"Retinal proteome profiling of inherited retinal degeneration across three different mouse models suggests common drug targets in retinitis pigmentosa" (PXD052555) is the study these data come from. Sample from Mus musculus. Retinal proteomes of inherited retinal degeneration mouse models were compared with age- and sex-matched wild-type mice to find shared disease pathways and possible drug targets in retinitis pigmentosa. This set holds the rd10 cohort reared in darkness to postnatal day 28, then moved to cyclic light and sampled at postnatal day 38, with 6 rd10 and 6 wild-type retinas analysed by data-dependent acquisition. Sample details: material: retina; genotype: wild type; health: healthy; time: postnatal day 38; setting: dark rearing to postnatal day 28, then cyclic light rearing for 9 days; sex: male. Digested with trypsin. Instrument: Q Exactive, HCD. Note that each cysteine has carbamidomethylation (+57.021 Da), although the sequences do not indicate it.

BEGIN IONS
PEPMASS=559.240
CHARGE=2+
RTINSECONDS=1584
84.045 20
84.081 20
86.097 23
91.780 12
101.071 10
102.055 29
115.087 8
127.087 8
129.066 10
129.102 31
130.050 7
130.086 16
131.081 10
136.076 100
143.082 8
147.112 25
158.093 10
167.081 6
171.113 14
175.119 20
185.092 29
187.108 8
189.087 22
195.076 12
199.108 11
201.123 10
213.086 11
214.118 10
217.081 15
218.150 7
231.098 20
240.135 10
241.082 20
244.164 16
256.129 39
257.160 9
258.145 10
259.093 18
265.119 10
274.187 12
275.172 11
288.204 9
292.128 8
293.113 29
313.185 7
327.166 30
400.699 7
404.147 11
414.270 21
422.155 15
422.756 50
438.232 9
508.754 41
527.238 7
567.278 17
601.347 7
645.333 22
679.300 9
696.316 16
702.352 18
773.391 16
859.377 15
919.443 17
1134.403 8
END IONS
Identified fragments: 136.076 [Imm-Y], 129.102 [y1-H2O], 102.055 [a1], 147.112 [y1], 84.081 [Imm-K-NH3], 231.098 [a2], 241.082 [b2-H2O], 84.045 [Imm-E-H2O], 259.093 [b2], 567.278 [y4], 696.316 [y5], 130.086 [y1-NH3], 422.155 [b3], 859.377 [y6], 404.147 [b3-H2O], 275.172 [y2], 101.071 [Imm-Q], 258.145 [y2-NH3], 438.232 [y3], 257.160 [y2-H2O], 679.300 [y5-NH3]
Interpretation: EEYEEYQK
Reliability: very strong, 99%
PTMs: none
Calculated monoisotopic mass: 1116.4611 Da
Share of listed intensity explained: 40%
Bond coverage: 6 of 7